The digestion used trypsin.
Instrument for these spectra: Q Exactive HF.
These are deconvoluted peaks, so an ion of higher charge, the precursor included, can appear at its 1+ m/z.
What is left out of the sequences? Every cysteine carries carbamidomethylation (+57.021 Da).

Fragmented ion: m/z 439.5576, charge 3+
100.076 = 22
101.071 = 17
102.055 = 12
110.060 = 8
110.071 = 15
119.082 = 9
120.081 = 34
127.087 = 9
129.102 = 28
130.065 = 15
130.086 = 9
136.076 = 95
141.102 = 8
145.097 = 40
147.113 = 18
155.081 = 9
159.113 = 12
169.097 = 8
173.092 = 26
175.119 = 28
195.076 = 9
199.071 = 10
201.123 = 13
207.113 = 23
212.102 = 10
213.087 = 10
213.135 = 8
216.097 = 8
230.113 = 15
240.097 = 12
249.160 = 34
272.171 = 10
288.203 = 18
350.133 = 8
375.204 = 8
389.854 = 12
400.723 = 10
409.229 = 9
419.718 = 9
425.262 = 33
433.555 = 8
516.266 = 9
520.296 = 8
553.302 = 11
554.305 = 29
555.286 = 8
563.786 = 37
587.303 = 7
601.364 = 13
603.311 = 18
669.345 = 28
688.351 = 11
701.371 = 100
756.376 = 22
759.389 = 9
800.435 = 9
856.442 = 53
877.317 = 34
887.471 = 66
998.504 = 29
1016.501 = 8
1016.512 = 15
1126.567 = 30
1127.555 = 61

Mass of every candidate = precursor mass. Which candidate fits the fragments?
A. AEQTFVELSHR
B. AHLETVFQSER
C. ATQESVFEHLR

Option C: ATQESVFEHLR. Matched fragment ions of the b and y series: 2 for A, 1 for B and 11 for C.

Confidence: firm, 99%
Peak annotations: 175.119 [y1] | 288.203 [y2] | 425.262 [y3] | 213.135 [y3^2+] | 554.305 [y4] | 701.371 [y5] | 800.435 [y6] | 400.723 [y6^2+] | 887.471 [y7] | 1016.512 [y8] | 173.092 [b2] | 998.504 [y8-18] | 1126.567 [y9-18] | 1127.555 [y9-17] | 563.786 [y9-18^2+] | 155.081 [b2-18] | 145.097 [a2] | 433.555 [parent-18^3+] | 212.102 [int TQ-18] | 230.113 [int TQ] | 101.071 [immonium Q] | 102.055 [immonium E] | 110.071 [immonium H] | 120.081 [immonium F]